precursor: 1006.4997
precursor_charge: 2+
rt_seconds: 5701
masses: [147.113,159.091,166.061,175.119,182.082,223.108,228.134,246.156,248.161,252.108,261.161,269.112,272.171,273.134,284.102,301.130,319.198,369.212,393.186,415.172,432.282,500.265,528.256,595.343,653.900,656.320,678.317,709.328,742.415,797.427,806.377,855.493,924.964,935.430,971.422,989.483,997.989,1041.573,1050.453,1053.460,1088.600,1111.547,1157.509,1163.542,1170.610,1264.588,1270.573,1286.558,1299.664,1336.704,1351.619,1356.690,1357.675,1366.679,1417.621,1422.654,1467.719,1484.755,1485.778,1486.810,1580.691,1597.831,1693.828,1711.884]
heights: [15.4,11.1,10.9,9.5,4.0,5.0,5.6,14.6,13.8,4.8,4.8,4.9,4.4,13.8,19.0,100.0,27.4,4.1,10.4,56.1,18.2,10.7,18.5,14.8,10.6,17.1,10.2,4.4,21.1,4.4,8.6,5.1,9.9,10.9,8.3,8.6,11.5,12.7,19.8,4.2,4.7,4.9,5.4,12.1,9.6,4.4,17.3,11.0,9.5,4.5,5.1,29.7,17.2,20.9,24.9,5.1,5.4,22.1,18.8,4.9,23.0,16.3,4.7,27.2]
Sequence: YHNIQGEEWLFYIATK (firm, 99%)
Molecular formula: C96H134N22O26
Precursor mass error: +0.4 ppm
Backbone bonds with an ion: 15 of 15
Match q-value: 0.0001
Source protein: Acyl CoA:acetate/3-ketoacid CoA transferase (LMG27198_00720, A0A9W6GQL1)
Order not shown by the fragments: none
Ion assignments: b2 = 301.130 | b3 = 415.172 | y11 = 1356.690 | y3 = 319.198 | y14 = 1711.884 | b12 = 1580.691 | y12 = 1484.755 | y6 = 742.415 | b4 = 528.256 | y4 = 432.282 | b10 = 1270.573 | b5 = 656.320 | y13 = 1597.831 | y1 = 147.113 | y5 = 595.343 | y2 = 248.161 | a2 = 273.134 | y8 = 1041.573 | p-NH3++ = 997.989 | immonium W = 159.091 | a4 = 500.265 | y15++ = 924.964 | y9 = 1170.610 | y10 = 1299.664 | b8 = 971.422 | int NI = 228.134 | y12-NH3 = 1467.719 | b9 = 1157.509 | y7 = 855.493 | int HN = 252.108 | int LF = 261.161 | b13 = 1693.828 | b11++ = 709.328

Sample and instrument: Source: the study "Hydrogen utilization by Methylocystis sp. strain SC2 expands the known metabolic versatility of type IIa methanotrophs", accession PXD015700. The sample is from Methylocystis hydrogenophila. Experimental condition: strain: SC2; material: cells. The protease used was trypsin. Acquisition instrument: Q Exactive.